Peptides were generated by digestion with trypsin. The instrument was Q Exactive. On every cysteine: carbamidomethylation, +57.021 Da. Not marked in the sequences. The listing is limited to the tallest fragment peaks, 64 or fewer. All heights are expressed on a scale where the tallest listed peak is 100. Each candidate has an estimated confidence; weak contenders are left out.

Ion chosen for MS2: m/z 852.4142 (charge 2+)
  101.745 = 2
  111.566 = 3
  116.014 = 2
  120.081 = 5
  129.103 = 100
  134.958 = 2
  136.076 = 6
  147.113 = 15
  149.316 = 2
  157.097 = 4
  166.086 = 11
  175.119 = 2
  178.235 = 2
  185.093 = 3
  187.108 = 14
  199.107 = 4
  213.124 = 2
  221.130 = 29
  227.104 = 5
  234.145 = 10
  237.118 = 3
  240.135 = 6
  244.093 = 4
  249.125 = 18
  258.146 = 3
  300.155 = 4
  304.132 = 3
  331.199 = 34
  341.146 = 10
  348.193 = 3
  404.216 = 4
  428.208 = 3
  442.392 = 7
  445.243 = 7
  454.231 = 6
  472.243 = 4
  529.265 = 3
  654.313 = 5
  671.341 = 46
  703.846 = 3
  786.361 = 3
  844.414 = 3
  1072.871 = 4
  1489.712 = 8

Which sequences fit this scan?
1) DVKEGIEFDPENPSK: very high, 99%

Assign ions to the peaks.
147.113	y1
234.145	y2
331.199	y3
445.243	y4
671.341	y6
786.361	y7
1489.712	y13
472.243	b4
529.265	b5
129.103	y1-18
428.208	y4-17
654.313	y6-17
454.231	b4-18
187.108	a2
300.155	EGI internal
341.146	PEN internal
120.081	immonium F